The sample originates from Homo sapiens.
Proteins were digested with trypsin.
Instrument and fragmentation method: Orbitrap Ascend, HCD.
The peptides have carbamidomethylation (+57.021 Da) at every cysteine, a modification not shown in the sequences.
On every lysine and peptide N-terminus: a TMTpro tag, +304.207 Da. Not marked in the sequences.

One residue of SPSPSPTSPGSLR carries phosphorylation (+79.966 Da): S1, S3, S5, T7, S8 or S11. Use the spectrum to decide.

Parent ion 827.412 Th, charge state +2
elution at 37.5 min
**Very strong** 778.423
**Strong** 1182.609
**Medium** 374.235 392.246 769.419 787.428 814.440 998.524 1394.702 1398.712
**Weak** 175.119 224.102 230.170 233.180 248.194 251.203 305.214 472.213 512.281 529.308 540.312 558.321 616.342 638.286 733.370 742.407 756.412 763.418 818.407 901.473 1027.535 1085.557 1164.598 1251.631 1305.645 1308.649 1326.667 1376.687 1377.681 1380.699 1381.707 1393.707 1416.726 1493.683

With the modification on S1 there is a fit to b1 at 472.213, y11 at 1085.557 and y12 at 1182.609; with it on S3 there is not. Supporting ion data: y10 at 998.524, y11 at 1085.557 and y12 at 1182.609. Fit: S1, not S5. y8 at 814.440, y10 at 998.524 and y12 at 1182.609 can be matched with the modification on S1, but not with it on T7. The modification resides on S1; written in full, S[Phospho]PSPSPTSPGSLR.

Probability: 0.99
Assignments: {"175.119": "y1", "305.214": "whole tag", "472.213": "b1", "512.281": "y5-NH3", "529.308": "y5", "558.321": "b3-H3PO4", "616.342": "y6", "638.286": "b3-H2O", "742.407": "b5-H3PO4", "778.423": "p-H3PO4²⁺", "814.440": "y8", "818.407": "p-H2O²⁺", "901.473": "y9", "998.524": "y10", "1027.535": "b8-H3PO4", "1085.557": "y11", "1164.598": "y12-H2O", "1182.609": "y12"}